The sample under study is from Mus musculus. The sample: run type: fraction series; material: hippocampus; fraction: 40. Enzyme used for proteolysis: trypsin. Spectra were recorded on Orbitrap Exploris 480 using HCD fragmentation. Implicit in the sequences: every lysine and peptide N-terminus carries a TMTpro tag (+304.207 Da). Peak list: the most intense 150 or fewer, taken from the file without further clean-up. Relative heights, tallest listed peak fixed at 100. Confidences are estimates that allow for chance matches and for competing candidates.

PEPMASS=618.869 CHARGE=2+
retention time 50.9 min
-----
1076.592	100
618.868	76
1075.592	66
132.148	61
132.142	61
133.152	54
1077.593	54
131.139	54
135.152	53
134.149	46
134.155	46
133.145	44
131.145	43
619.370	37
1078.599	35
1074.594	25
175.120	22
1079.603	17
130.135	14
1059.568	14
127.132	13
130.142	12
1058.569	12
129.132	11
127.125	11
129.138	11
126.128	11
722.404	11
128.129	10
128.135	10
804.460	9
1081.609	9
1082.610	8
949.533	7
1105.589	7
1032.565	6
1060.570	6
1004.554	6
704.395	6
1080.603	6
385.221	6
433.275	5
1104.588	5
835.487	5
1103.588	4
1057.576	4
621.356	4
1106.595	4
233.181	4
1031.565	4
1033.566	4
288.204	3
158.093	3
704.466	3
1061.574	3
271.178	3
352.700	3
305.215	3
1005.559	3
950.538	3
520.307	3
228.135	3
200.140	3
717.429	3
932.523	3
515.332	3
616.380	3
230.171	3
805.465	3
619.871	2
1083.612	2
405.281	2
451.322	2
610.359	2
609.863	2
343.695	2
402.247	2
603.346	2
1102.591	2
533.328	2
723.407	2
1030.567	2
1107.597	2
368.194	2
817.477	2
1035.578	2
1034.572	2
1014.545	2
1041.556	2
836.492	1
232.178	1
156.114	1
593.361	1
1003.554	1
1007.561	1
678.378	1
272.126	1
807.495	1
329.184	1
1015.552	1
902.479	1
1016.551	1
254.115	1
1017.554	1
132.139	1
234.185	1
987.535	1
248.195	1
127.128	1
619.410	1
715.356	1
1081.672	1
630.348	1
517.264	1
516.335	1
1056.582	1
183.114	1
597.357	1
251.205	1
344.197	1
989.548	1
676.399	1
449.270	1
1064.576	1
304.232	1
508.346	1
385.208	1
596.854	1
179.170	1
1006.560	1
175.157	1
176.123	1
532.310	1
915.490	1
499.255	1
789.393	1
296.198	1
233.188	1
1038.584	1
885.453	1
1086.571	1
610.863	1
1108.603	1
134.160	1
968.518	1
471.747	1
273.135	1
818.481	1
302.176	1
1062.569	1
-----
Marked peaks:
y1: 175.12
y2: 288.20
y3: 402.25
y4: 515.33
y5: 616.38
y6: 717.43
y7: 804.46
b1: 433.28
b2: 520.31
b3: 621.36
b4: 722.40
b5: 835.49
b6: 949.53
y1-NH3: 158.09
y2-NH3: 271.18
y3-NH3: 385.22
b3-H2O: 603.35
b4-H2O: 704.40
b5-H2O: 817.48
a1: 405.28
a3: 593.36
a5: 807.50
precursor-H2O^2: 609.86
precursor-NH3^2: 610.36
precursor^2: 618.87
int. TLN: 329.18
cleaved tag: 305.22
tag reporter: 126.13
tag reporter: 127.13
tag reporter: 127.13
tag reporter: 127.13
tag reporter: 128.13
tag reporter: 128.14
tag reporter: 129.13
tag reporter: 129.14
tag reporter: 130.14
tag reporter: 130.14
tag reporter: 131.14
tag reporter: 131.15
tag reporter: 132.14
tag reporter: 132.14
tag reporter: 132.15
tag reporter: 133.15
tag reporter: 133.15
tag reporter: 134.15
tag reporter: 134.16
tag reporter: 134.16
tag reporter: 135.15
y1 13C: 176.12
y4 13C: 516.34
precursor-NH3^2 13C: 610.86
precursor^2 13C: 619.37
precursor^2 13C2: 619.87
b4 13C: 723.41
y7 13C: 805.47
b5-H2O 13C: 818.48
b5 13C: 836.49
b6 13C: 950.54
Suggested sequence: QSTTLNLR (99%)
Backbone bonds with an ion: 7 of 7
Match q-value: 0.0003
Protein's organism: Mus musculus
Observed mass: 1235.723 Da
Residues the ladder does not order: none